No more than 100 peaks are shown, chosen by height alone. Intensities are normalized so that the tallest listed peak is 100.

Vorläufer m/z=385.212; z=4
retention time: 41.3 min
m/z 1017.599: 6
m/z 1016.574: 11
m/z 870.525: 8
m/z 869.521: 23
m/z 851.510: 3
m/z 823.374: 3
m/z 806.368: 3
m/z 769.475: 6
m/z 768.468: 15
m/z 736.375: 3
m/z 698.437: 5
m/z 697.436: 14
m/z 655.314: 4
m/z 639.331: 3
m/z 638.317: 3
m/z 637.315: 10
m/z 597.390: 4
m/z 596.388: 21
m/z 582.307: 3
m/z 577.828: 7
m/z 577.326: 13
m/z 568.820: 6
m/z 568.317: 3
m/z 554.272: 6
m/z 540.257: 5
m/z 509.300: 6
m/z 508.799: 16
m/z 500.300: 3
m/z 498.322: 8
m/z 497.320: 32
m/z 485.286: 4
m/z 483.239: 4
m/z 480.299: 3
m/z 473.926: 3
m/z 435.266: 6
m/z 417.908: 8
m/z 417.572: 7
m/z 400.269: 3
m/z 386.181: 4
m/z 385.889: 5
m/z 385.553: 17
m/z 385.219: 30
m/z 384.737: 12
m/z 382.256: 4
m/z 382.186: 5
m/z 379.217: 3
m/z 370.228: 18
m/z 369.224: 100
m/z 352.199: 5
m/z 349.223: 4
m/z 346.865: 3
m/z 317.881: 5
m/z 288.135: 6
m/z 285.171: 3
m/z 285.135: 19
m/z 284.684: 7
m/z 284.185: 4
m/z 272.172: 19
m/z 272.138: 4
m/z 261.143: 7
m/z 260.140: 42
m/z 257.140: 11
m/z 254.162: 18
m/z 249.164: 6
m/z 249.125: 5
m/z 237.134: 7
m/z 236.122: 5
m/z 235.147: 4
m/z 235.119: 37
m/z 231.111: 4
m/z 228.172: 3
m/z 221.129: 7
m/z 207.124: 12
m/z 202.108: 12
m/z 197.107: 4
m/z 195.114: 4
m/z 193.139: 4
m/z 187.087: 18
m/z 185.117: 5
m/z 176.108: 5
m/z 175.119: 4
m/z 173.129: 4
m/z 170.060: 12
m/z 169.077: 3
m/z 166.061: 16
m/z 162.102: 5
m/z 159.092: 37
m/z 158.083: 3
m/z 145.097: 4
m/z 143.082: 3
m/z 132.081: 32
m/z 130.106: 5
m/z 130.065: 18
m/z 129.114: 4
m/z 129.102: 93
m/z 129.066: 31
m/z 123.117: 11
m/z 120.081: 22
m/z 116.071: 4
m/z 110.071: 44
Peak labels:
y(1)+ +P	116.07
y(2)+ +R	272.17
y(3)+ +P	369.22
y(3)++	185.12
y(4)+ +K	497.32
y(4)++	249.16
y(5)+ +V	596.39
y(6)+ +T	697.44
y(6)++	349.22
y(7)+ +A	768.47
y(8)+ +T	869.52
y(8)++	435.27
y(9)++ +F	508.80
y(10)++ +H	577.33
y(11)+++ +P	417.57
b(2)+ +TW	288.14
y(2)-H2O+	254.16
y(3)-NH3+	352.20
y(4)-NH3+	480.30
y(8)-H2O+	851.51
y(10)-H2O++	568.32
y(10)-NH3++	568.82
a(2)+	260.14
internal-PH-CO	207.12
internal-FT-CO	221.13
internal-VK	228.17
internal-FT-H2O	231.11
internal-PH	235.12
internal-FT	249.13
internal-HF-CO	257.14
internal-HF	285.14
internal-PHF	382.19
internal-KPR	382.26
internal-HFT	386.18
internal-PHFT	483.24
internal-PHFTA	554.27
immonium H	110.07
immonium F	120.08
immonium R	129.11
immonium W	159.09
internal-PH M+1	236.12
a(2)+ M+1	261.14
y(3)+ M+1	370.23
y(11)+++ M+1	417.91
y(4)+ M+1	498.32
y(9)++ M+1	509.30
y(10)++ M+1	577.83
y(5)+ M+1	597.39
y(6)+ M+1	698.44
y(7)+ M+1	769.48
y(8)+ M+1	870.53
Best hit: TWPHFTATVKPRP (prob. 99%)
Formula: C73H108N20O17 | Intensity explained: 59% | Bonds covered: 11 of 12 | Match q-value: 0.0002 | From protein: N-acetylmuramoyl-L-alanine amidase (PGLYRP2, Q96PD5) | Taxon: Homo sapiens | Measured neutral mass: 1536.819 Da | Residues whose order the peaks leave open: T1-W2

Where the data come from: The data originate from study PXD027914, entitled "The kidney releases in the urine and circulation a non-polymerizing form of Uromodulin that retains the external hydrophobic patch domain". Species: Homo sapiens. The study asks whether a non-polymerizing form of uromodulin that keeps the external hydrophobic patch (THP+EHP) exists in urine and serum. Uromodulin was immunoprecipitated from human urine (after removing polymerizing THP) or from serum and digested with trypsin or chymotrypsin to map its C terminus by LC-MS/MS with different fragmentation modes. Recorded for this sample: material: urine; method: Orbitrap Exploris 480, FAIMS 3 compensation voltages, 180 min gradient. Protease for the digest: trypsin. Method used for fragmentation: HCD.